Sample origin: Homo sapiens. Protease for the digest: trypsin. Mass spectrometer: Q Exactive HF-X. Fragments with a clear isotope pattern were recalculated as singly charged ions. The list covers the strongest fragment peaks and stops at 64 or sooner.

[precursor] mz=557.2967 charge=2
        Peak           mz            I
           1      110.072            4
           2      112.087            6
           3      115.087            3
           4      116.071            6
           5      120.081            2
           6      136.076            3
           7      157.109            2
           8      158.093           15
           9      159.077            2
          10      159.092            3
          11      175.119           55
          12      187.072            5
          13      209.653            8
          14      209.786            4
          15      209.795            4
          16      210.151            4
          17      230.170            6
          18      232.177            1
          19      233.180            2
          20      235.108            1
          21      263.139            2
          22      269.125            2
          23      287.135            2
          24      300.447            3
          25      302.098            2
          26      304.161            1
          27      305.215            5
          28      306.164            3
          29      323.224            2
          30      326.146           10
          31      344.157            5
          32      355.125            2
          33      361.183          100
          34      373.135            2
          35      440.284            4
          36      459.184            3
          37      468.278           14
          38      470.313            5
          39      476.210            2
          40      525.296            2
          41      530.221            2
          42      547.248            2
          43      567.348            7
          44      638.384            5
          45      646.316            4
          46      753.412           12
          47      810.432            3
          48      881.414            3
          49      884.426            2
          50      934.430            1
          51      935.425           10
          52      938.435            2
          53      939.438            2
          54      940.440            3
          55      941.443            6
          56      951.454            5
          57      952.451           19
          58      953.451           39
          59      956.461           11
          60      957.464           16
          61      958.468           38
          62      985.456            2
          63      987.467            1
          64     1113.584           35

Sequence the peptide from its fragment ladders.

In neutral form, the 2+ precursor at m/z 557.2967 has a mass of 1112.579 Da.

y-ion ladder, read starting at the C-terminus, from H2O plus a proton (19.018):
y1 175.119: +156.101 = R
y2 304.161: +129.042 = E
y3 361.183: +57.022 = G
y4 476.210: +115.027 = D
y5 547.248: +71.038 = A
y6 646.316: +99.068 = V
Remainder from the last y ion to MH+: 467.27 = Y with the terminal +304.21

The b series is read from the N-terminus and starts from a proton (1.007):
b1 468.278: +467.271 = Y with the terminal +304.21
b2 567.348: +99.070 = V
b3 638.384: +71.036 = A
b4 753.412: +115.028 = D
b5 810.432: +57.020 = G
Spacing between the final b ion and MH+ minus water: 285.14 = perhaps E + R, or V + W (order unknown)

So the match is (tmtpro)-YVADGER, and its mass works out to 1112.579 Da.

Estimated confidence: 98%
Fragment matches: imm R-NH3 = 112.087; imm Y = 136.076; y1-H2O+ = 157.109; y1-NH3+ = 158.093; internal-AD-CO = 159.077; y1+ = 175.119; internal-AD = 187.072; y2-NH3+ = 287.135; internal-DGE = 302.098; y2+ = 304.161; tag ion = 305.215; y3-NH3+ = 344.157; y3+ = 361.183; internal-ADGE = 373.135; a1+ = 440.284; y4-NH3+ = 459.184; b1+ = 468.278; y4+ = 476.210; y5-NH3+ = 530.221; y5+ = 547.248; b2+ = 567.348; b3+ = 638.384; y6+ = 646.316; b4+ = 753.412; b5+ = 810.432; prec+ = 1113.584